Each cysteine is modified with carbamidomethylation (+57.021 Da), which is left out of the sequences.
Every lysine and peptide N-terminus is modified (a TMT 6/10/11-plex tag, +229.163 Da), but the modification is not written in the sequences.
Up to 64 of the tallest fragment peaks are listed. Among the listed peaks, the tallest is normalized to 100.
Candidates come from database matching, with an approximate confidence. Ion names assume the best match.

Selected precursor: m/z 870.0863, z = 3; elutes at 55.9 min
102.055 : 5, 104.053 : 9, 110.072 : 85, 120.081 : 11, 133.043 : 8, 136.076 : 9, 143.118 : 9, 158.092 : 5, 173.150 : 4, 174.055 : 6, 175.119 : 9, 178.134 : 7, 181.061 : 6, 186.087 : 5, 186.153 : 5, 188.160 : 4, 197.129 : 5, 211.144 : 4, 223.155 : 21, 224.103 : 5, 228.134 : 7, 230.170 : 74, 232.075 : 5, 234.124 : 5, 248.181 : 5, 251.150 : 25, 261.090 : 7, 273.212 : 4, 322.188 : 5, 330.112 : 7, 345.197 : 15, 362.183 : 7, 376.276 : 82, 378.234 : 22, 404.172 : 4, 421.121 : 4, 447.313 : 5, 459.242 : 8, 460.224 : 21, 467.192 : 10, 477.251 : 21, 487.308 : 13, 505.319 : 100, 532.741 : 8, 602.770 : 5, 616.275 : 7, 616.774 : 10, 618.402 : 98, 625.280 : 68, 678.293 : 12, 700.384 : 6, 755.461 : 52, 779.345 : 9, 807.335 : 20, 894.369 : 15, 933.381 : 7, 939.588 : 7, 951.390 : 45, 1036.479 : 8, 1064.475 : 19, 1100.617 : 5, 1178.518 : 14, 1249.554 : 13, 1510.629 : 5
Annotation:
y1	376.276
y2	505.319
y3	618.402
y4	755.461
y4^2	378.234
y6	939.588
b1	345.197
b2	460.224
b3	678.293
b4	807.335
b5	894.369
b6	951.390
b7	1064.475
b8	1178.518
b9	1249.554
y2-H2O	487.308
b6-H2O	933.381
a4	779.345
a7	1036.479
internal-NA-CO	158.092
internal-NA	186.087
internal-LH-CO	223.155
internal-LN	228.134
internal-CA	232.075
internal-LH	251.150
internal-ME	261.090
internal-ALH	322.188
internal-MEC	421.121
immonium E	102.055
immonium M	104.053
immonium H	110.072
immonium C(cam)	133.043
intact tag	230.170
Putative peptide: DDW(diox)ESGLNAMECALHLEK [probable]
Precursor mass error: +0.8 ppm | Explained intensity: 75% | Bond coverage: 14 of 17 | Protein match: Ferritin heavy chain (Fth1, P09528) | Location: 92-109 | Species: Mus musculus | Neutral mass: 2607.237 Da | Residues the ladder does not order: M10-C12, A13-L14

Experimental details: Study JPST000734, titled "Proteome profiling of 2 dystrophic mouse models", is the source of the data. Species of origin: Mus musculus. Recorded for this sample: strain: C57BL/6 background; material: tibialis anterior muscle; health: mixed: healthy and Duchenne muscular dystrophy models; time: 80 weeks of age; multiplexed genotypes: wild type, mdx, mdx52 (3 mice each); fraction: IEF fraction 25. Peptides were generated by digestion with trypsin. MS/MS on Q Exactive, fragmentation by HCD.